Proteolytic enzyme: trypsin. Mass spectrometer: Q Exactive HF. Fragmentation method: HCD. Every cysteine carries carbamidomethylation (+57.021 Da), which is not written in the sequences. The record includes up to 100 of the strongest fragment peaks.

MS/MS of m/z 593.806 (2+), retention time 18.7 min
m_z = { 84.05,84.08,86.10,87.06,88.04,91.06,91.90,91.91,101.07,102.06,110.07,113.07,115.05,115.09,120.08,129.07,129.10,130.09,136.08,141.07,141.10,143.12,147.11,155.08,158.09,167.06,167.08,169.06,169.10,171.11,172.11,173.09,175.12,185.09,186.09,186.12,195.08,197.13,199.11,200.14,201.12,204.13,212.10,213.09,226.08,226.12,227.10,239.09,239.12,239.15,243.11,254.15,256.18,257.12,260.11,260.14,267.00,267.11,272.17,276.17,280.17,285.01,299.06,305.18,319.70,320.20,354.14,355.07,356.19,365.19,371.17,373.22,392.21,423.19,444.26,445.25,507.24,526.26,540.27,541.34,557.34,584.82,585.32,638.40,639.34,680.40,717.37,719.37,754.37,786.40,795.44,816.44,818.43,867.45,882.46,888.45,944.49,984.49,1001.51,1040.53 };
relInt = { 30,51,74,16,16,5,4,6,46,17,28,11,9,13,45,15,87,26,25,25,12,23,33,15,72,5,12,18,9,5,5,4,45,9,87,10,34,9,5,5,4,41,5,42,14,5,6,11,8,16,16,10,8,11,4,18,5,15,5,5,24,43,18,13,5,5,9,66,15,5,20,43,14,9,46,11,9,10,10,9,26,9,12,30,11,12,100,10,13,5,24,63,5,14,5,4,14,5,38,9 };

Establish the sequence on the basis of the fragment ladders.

Precursor record: m/z 593.806 | charge 2+ | neutral mass 1185.597 Da.

The y ions, taken from the C-terminus, build up from water plus a proton (19.018):
y1 175.12: +156.10 = R
y2 276.17: +101.05 = T
y3 373.22: +97.05 = P
y4 444.26: +71.04 = A
y5 557.34: +113.08 = L/I
y6 717.37: +160.03 = C(+57.02)
y7 816.44: +99.07 = V
y8 944.49: +128.05 = Q
y9 1001.51: +57.02 = G
Last y ion to whole peptide (MH+): 185.09 = tentatively A + N, or G + Q, order unknown

The b ions, taken from the N-terminus, build up from a proton (1.007):
b2 186.09: +185.08 = tentatively A + N, or G + Q, order unknown
b3 243.11: +57.02 = G
b4 371.17: +128.06 = Q

Reading, N- to C-terminus: <gap 185.08>GQVCLAPTR (unresolved stretches are given as masses). L stands for leucine or isoleucine, which have the same mass.

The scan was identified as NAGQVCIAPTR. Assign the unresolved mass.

- NA: calculated 185.080, observed 185.08
Calculated mass 1185.592 Da; observed 1185.597 Da.

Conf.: 0.99
Fragment annotation:
84.05: immonium Q-NH3
86.10: immonium L/I
87.06: a1
101.07: immonium Q
158.09: a2
169.06: b2-NH3
175.12: y1
186.09: b2
226.08: b3-NH3
243.11: b3
257.12: AGQ internal
276.17: y2
354.14: b4-NH3
356.19: y3-NH3
371.17: b4
373.22: y3
444.26: y4
557.34: y5
717.37: y6
816.44: y7
944.49: y8
984.49: y9-NH3
1001.51: y9